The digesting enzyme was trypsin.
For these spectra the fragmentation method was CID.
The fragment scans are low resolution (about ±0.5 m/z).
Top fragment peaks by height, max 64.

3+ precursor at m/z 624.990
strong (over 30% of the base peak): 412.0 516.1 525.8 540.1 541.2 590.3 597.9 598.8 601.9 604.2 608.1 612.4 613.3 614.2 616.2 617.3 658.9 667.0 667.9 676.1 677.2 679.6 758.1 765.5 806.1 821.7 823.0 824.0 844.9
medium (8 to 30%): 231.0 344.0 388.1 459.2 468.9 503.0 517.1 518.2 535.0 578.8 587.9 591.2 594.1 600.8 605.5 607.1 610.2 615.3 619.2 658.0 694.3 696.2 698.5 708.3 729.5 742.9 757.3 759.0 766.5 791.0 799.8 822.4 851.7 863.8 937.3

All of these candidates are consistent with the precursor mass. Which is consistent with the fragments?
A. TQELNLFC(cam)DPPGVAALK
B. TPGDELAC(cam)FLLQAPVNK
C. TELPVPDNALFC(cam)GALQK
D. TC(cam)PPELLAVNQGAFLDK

Option: C; peptide: TELPVPDNALFC(cam)GALQK. The b and y ions that match come to 3 for A, 1 for B, 15 for C and 4 for D.

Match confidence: secure, 99%
Peak labels: 765.5 -> y14(2+), 540.1 -> b5, 667.0 -> y12(2+), 823.0 -> y7, 679.6 -> b12(2+), 516.1 -> y5, 525.8 -> b10(2+), 821.7 -> y15(2+), 590.3 -> b11-18(2+), 824.0 -> y7+i, 541.2 -> b5+i, 676.1 -> y6, 468.9 -> y8(2+) or b9(2+), 344.0 -> b3, 799.8 -> b15(2+), 517.1 -> y5+i, 863.8 -> b16(2+), 231.0 -> b2, 791.0 -> b15-18(2+), 459.2 -> y4, 388.1 -> y3, 937.3 -> b9